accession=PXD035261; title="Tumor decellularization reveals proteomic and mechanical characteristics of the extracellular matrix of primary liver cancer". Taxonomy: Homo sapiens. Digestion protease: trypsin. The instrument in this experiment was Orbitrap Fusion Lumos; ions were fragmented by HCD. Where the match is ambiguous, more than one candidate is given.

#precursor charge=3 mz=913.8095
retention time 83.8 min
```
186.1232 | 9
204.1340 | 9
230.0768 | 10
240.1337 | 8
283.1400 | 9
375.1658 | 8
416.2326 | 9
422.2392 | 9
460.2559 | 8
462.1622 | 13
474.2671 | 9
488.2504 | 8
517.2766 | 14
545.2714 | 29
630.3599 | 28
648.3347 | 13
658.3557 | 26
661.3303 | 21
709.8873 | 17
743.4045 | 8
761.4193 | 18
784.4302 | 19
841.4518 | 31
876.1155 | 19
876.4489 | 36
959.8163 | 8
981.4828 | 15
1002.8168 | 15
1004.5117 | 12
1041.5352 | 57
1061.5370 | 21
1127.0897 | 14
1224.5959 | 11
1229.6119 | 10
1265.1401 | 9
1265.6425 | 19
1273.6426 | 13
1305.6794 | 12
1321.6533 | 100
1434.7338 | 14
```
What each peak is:
204.1340 y2
474.2671 y6
630.3599 y8
784.4302 y10
841.4518 y11
1004.5117 y12
1061.5370 y13
1224.5959 y14
1321.6533 y15
661.3303 y15^2
1434.7338 y16
1041.5352 y22^2
1265.1401 y27^2
876.1155 y28^3
488.2504 b5
545.2714 b6
658.3557 b7
1305.6794 b13
709.8873 b14^2
186.1232 y2-H2O
460.2559 a5
517.2766 a6
375.1658 internal PGGY
648.3347 internal PYTTGK
876.4489 y28^3+i
1265.6425 y27^2+i
Peptide matches:
1. LPGGYGLPYTTGKLPYGYGPGGVAGAAGK	99%
Modifications: none
Error: -0.0 ppm
Explained intensity: 78%
Bond coverage: 15 of 28
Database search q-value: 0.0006
Source protein: Elastin (ELN, P15502)
Protein positions: 213-241
Species: Homo sapiens